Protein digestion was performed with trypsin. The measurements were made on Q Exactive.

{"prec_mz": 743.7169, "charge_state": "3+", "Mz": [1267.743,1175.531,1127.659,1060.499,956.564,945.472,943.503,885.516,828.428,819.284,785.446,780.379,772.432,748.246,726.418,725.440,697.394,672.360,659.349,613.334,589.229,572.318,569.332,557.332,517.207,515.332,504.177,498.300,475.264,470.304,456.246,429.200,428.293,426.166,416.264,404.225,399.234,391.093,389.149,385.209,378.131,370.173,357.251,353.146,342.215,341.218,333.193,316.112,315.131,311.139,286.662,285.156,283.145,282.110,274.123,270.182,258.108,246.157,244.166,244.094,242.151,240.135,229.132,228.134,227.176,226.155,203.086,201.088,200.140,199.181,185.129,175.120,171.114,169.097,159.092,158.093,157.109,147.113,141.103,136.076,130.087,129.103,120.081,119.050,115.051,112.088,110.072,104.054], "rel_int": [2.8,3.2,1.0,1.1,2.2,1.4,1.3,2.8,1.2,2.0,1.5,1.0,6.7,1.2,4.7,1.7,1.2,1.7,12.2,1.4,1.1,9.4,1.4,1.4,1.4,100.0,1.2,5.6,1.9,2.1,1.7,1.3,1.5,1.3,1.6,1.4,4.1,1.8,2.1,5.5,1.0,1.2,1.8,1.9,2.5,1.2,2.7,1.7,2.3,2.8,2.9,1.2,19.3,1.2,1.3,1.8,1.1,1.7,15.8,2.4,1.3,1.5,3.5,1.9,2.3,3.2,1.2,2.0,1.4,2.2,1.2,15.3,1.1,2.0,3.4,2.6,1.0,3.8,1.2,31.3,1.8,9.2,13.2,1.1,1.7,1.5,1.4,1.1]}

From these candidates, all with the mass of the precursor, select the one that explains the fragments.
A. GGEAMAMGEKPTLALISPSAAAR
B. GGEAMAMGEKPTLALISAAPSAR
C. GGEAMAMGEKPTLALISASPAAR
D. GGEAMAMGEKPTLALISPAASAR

The answer is GGEAMAMGEKPTLALISPAASAR, option D. A count of matched b and y ions gives 14 for A, 14 for B, 13 for C and 16 for D.

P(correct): 99%
Matched peaks: y1 at 175.12; y7 at 659.35; y6 at 572.32; y8 at 772.43; y2-NH3 at 229.13; y6^2 at 286.66; y9 at 885.52; y13 at 1267.74; y3 at 333.19; y1-NH3 at 158.09; b3 at 244.09; b4 at 315.13; y10 at 956.56; internal GEAM at 389.15; y5 at 475.26; internal EKPT at 456.25; y2 at 246.16; b2 at 115.05; R-NH3 immonium at 112.09; internal PAA at 240.14; b6 at 517.21; y4 at 404.23; internal AMA at 274.12; M immonium at 104.05; internal GEA at 258.11; y1-H2O at 157.11